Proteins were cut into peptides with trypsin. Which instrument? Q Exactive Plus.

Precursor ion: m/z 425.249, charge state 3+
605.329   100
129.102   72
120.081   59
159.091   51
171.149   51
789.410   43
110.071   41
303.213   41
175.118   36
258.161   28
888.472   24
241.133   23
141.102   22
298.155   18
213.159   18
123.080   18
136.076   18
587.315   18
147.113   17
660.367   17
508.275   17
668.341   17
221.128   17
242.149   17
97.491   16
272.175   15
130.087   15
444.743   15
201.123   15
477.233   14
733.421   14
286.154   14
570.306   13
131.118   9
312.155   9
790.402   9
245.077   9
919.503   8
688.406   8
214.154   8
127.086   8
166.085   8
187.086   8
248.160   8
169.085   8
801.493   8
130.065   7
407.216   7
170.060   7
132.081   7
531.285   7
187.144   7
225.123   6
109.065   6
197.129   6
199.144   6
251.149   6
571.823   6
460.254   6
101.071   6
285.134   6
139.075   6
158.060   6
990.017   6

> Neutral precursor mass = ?
1272.725 Da. Working: subtract the proton mass 1.00728 from the m/z, then multiply by 3.

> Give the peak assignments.
y_1 +K	147.113
y_2 +T	248.160
y_4 +PY	508.275
y_5 +P	605.329
y_6 +K	733.421
y_7 +W	919.503
y_7++	460.254
b_2 +IQ	242.149
y_1-H2O	129.102
y_1-NH3	130.087
y_5-H2O	587.315
y_9-H2O++	571.823
b_2-NH3	225.123
a_2	214.154
immonium Q	101.071
immonium Y	136.076
immonium W	159.091

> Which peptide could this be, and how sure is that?
IQLWKPPYTK (prob. 0.99)

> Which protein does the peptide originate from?
NEDD8 ultimate buster 1 (Nub1, P54729), residues 20 to 29.